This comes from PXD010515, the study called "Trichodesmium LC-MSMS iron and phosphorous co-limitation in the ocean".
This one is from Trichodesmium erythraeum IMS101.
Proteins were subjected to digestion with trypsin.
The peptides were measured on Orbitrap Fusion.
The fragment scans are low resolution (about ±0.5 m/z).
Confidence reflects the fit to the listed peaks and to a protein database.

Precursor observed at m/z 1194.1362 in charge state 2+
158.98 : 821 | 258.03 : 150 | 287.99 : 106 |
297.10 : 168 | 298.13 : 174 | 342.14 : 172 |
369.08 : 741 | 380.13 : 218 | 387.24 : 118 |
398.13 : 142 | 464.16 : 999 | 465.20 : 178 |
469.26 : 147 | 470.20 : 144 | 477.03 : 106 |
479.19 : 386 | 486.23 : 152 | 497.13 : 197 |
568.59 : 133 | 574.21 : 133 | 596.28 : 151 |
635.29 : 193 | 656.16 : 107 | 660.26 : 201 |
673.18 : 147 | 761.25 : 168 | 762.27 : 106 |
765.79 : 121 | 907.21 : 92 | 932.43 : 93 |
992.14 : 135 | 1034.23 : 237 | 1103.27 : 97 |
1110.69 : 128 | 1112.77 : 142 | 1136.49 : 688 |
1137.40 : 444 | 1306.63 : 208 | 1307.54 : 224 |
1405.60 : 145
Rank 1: VTWVPAQTVVGIPYDTPVPGYK [fairly high, 90%]
Monoisotopic mass: 2386.2573 Da
Share of listed intensity explained: 55%
Protein match: Alpha-1,4 glucan phosphorylase (Tery_3694, Q10YB9)
Organism: Trichodesmium erythraeum
Precursor neutral mass: 2386.258 Da
Residues whose order the peaks leave open: V1-W3, P5-V9, G11-I12, P13-D15, P17-V18, P19-K22
Marked peaks: y4 at 464.16, y6 at 660.26, y7 at 761.25, y10 at 1136.49, y12 at 1306.63, y13 at 1405.60, b3 at 387.24, b4 at 486.23, y19-H2O++ at 992.14, b3-H2O at 369.08, immonium W at 158.98, y4 isotope at 465.20, y7 isotope at 762.27, y10 isotope at 1137.40